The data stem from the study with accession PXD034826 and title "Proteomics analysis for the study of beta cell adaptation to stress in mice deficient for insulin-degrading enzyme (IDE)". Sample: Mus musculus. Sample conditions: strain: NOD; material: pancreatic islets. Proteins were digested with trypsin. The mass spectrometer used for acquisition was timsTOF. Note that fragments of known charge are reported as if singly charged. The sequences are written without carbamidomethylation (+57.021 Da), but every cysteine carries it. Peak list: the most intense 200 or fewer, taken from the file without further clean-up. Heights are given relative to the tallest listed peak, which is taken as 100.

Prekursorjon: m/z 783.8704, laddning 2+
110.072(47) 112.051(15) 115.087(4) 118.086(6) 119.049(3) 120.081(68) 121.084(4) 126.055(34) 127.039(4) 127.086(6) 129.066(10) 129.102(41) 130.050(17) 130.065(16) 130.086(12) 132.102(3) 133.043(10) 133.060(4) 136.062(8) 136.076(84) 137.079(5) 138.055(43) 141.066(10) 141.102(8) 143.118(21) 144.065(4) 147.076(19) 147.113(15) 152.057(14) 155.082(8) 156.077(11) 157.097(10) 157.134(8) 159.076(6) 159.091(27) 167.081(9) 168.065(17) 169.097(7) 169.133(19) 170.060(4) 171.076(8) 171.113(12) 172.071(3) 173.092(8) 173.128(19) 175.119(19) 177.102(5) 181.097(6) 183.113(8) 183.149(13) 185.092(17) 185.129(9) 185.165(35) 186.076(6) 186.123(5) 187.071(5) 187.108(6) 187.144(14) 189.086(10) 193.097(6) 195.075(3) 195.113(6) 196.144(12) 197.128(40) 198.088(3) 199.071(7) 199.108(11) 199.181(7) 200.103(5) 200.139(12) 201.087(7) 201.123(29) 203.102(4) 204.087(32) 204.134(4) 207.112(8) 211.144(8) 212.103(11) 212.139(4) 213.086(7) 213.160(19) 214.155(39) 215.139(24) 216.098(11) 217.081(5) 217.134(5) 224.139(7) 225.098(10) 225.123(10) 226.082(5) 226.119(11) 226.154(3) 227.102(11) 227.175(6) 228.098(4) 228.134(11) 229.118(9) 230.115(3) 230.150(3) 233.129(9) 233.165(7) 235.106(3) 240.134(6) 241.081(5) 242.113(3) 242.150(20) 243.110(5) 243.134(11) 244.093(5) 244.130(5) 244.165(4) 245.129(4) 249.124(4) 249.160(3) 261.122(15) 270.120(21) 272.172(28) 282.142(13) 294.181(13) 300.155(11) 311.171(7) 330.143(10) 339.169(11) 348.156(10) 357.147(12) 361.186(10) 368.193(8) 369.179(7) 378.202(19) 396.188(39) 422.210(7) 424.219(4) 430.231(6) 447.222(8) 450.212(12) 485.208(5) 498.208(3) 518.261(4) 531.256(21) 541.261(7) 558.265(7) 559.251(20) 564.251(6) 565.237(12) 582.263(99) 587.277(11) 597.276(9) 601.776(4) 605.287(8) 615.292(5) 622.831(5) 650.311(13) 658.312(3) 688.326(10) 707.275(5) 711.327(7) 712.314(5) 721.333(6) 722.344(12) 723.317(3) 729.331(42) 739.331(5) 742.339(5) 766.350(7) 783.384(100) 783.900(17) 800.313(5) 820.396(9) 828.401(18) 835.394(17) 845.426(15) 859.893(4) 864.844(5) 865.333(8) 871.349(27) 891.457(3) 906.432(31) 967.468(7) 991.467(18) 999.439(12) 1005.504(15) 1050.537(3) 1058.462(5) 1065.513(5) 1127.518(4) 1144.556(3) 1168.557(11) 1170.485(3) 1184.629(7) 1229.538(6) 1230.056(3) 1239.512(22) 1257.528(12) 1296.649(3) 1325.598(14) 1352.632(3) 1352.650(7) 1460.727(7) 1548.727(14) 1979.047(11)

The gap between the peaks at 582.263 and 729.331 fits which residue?
Delta = 147.068; match: phenylalanine (F) (residue mass 147.068).

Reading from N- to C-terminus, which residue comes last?
Asparagine, N.

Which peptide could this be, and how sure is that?
- QLGGGYYVFPGASHN - 99%

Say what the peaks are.
- 110.072: H immonium
- 120.081: F immonium
- 121.084: F immonium 13C
- 133.060: y1
- 136.076: Y immonium
- 137.079: Y immonium 13C
- 172.071: internal GGG
- 198.088: internal GAS-18
- 214.155: a2
- 216.098: internal GAS
- 224.139: b2-18
- 225.123: b2-17
- 226.119: internal PGA
- 228.134: internal LGG
- 242.150: b2
- 270.120: y2
- 282.142: b3-17
- 339.169: b4-17
- 396.188: b5-17
- 450.212: internal PGASH
- 485.208: y5
- 558.265: b6-18
- 559.251: b6-17
- 564.251: y6-18
- 565.237: y6-17
- 582.263: y6
- 597.276: y11-18^2
- 711.327: y7-18
- 721.333: b7-18
- 729.331: y7
- 820.396: b8-18
- 828.401: y8
- 967.468: b9-18
- 991.467: y9
- 1065.513: b10-17
- 1325.598: y13

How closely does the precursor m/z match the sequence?
Since the calculated m/z is 783.8704, the error works out to 0.0 ppm.

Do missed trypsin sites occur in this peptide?
None.

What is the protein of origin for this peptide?
Deoxynucleoside triphosphate triphosphohydrolase SAMHD1 (Samhd1, Q60710), residues 181 to 195.

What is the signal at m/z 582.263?
m/z 582.263 is labelled y6, which refers to the last 6 residues (PGASHN), charge 1+.